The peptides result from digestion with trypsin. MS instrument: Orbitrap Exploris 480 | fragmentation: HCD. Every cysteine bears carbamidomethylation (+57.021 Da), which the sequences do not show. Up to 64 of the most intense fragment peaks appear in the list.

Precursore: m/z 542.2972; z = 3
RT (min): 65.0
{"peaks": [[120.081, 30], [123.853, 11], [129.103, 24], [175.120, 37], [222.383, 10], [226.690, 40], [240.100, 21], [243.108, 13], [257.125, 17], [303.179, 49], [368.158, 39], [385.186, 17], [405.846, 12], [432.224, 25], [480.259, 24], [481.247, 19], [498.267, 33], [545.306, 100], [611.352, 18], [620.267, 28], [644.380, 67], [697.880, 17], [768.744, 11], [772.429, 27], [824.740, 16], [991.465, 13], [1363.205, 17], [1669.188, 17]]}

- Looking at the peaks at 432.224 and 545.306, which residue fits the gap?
  The gap is 113.082, which matches leucine or isoleucine (L/I), residue mass 113.084.

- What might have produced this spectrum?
  * QQQLLNQQVLEQR (0.99)

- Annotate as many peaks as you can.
  m/z 175.120: y1
m/z 303.179: y2
m/z 432.224: y3
m/z 545.306: y4
m/z 644.380: y5
m/z 772.429: y6
m/z 257.125: b2
m/z 385.186: b3
m/z 498.267: b4
m/z 611.352: b5
m/z 240.100: b2-NH3
m/z 368.158: b3-NH3
m/z 480.259: b4-H2O
m/z 481.247: b4-NH3
m/z 243.108: int NQ

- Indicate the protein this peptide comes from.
  Regulatory factor X-associated protein (RFXAP, O00287), residues 251 to 263.